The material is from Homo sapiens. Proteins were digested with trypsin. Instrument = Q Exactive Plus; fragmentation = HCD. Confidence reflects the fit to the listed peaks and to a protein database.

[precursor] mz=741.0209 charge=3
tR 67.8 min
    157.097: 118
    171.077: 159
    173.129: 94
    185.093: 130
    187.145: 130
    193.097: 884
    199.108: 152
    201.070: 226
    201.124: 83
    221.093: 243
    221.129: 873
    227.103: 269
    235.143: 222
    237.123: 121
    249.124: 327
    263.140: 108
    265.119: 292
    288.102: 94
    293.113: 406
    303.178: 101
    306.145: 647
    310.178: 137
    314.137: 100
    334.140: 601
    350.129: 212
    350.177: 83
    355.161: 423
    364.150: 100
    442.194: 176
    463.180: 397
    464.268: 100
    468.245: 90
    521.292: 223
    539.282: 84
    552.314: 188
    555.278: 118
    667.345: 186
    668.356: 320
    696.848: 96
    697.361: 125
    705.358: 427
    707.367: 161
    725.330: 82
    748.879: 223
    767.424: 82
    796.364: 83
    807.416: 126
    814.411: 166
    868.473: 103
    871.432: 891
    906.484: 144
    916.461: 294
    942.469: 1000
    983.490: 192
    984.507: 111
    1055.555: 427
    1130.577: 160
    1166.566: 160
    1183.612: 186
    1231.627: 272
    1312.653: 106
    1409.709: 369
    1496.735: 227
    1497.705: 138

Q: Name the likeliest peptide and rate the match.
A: [+42.0106]-AGYEYVSPEQLAGFDK[+114.0429]YK (very strong)

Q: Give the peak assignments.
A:
| m/z | ion |
|---|---|
| 942.469 | y7 |
| 871.432 | y6 |
| 193.097 | internal GY-CO |
| 306.145 | a3 |
| 334.140 | b3 |
| 1055.555 | y8 |
| 705.358 | y11²⁺ |
| 355.161 | internal PEQ |
| 293.113 | internal YE |
| 463.180 | b4 |
| 1409.709 | y11 |
| 265.119 | internal YE-CO |
| 227.103 | internal PE |
| 221.093 | internal GY |
| 1496.735 | y12 |
| 748.879 | y12²⁺ |
| 235.143 | internal YV-CO |
| 552.314 | y3 |
| 1183.612 | y9 |
| 667.345 | y4 |
| 442.194 | internal SPEQ |
| 814.411 | y5 |
| 171.077 | b2 |
| 199.108 | internal PE-CO |
| 310.178 | y2 |
| 185.093 | internal SP |
| 157.097 | internal SP-CO |
| 263.140 | internal YV |
| 1312.653 | y10 |
| 314.137 | internal SPE |
| 696.848 | y11-NH3²⁺ |
| 468.245 | internal PEQL |
| 539.282 | internal PEQLA |